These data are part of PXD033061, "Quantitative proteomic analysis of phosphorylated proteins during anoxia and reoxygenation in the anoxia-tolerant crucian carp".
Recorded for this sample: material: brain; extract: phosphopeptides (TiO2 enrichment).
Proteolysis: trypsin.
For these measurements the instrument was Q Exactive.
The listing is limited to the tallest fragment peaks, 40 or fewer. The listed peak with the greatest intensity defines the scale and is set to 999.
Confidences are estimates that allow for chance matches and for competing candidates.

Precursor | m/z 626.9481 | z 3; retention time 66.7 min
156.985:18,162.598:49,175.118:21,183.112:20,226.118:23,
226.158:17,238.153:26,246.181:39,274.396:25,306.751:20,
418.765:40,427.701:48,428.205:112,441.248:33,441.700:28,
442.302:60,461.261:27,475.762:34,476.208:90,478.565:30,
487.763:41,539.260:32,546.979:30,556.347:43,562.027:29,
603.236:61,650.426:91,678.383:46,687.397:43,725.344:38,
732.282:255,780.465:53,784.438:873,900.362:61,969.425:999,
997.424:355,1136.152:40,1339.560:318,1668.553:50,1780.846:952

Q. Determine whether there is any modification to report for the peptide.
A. Yes, modified as follows: phosphorylation on S8.

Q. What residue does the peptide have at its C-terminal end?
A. Lysine [K].

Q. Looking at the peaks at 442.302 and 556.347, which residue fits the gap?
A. Gap of 114.045 observed, consistent with residue mass 114.043 for asparagine (N).

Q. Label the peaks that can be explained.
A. {"y2+": 246.181, "y8++": 441.248, "y4+": 442.302, "y9-H3PO4++": 475.762, "y5+": 556.347, "b5+": 603.236, "b6+": 732.282, "y7+": 784.438, "b8-H3PO4+": 900.362, "b9-H3PO4+": 997.424, "b12-H3PO4+": 1339.560}

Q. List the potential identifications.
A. DSREDEVS[Phospho]PPMNPVVK
Reliability: 0.99